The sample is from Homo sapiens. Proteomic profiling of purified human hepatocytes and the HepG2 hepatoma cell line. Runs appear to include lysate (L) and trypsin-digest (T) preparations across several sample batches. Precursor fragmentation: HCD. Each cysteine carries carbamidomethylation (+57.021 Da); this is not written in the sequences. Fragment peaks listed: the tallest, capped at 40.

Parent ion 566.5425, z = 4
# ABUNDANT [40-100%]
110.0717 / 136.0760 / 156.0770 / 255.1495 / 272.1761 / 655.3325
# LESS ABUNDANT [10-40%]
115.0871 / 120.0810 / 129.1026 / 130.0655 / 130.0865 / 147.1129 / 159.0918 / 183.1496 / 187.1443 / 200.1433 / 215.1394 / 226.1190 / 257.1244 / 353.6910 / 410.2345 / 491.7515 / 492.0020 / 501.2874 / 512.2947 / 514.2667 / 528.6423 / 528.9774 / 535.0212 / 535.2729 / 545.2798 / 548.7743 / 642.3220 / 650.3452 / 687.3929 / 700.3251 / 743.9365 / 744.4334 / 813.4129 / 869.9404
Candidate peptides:
#1 WLPQNDLLGHPM(+15.99)TRAFITH (confidence 90%)
PTMs: oxidation on M12
Theoretical neutral mass: 2262.1368 Da
Matched intensity: 42%
Bonds covered: 6 of 18
Precursor neutral mass: 2262.141 Da
Order not fixed by the main ion series: W1-L2, P3-Q4, N5-L8, G9-H10, P11-I17
Assignments:
  110.0717 imm H
  120.0810 imm F
  156.0770 y1
  159.0918 imm W
  257.1244 y2
  272.1761 a2
  491.7515 y17++++
  492.0020 y17++++ M+1
  545.2798 y9++
  642.3220 y11++
  655.3325 y17+++
  869.9404 y15++